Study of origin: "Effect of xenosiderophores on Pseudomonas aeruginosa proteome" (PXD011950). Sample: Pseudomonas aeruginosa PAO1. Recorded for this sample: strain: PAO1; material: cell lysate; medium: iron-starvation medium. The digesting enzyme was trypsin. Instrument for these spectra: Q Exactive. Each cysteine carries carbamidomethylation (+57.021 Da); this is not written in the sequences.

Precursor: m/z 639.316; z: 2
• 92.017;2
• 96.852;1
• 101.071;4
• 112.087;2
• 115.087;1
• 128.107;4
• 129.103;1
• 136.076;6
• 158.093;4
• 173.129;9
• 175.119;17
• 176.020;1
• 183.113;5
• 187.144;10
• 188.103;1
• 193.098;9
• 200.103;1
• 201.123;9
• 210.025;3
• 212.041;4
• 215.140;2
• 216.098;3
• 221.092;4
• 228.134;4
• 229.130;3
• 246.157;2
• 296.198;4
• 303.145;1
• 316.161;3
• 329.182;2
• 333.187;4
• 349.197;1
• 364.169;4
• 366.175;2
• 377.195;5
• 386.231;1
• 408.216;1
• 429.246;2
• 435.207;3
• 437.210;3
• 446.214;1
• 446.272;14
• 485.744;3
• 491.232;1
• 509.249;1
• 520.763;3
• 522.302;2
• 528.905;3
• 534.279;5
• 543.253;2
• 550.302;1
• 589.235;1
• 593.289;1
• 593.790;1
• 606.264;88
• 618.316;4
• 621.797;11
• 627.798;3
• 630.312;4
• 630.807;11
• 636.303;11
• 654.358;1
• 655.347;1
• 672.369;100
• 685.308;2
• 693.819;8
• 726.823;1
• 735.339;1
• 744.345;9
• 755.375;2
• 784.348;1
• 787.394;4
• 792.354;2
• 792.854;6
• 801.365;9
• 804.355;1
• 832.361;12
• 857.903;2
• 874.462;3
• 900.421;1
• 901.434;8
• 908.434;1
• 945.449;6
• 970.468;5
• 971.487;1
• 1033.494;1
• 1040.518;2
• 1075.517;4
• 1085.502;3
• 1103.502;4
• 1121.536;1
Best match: GYRNDPELSAR
How sure: 0.99
Modified residues: none
Elemental formula: C53H84N18O19
Theoretical neutral mass: 1276.6160 Da
Bond coverage: 8 of 10
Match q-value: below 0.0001
Protein's organism: Pseudomonas aeruginosa
Order not fixed by the main ion series: G1-Y2, P6-E7
Fragment annotation: 112.087 imm(R-NH3), 136.076 imm(Y), 158.093 y1-NH3, 173.129 internal LS-CO, 175.119 y1, 183.113 internal LS-H2O, 193.098 a2, 201.123 internal LS, 221.092 b2, 229.130 y2-NH3, 246.157 y2, 316.161 y3-NH3, 333.187 y3, 349.197 a3, 377.195 b3, 429.246 y4-NH3, 446.272 y4, 491.232 b4, 520.763 y9-NH3(2+), 543.253 b10-H2O(2+), 589.235 b5-NH3, 606.264 b5, 630.312 prec-H2O(2+), 630.807 prec-NH3(2+), 654.358 y6-H2O, 655.347 y6-NH3, 672.369 y6, 685.308 b6-H2O, 787.394 y7, 832.361 b7, 901.434 y8, 945.449 b8, 1040.518 y9-NH3, 1075.517 a10, 1085.502 b10-H2O, 1103.502 b10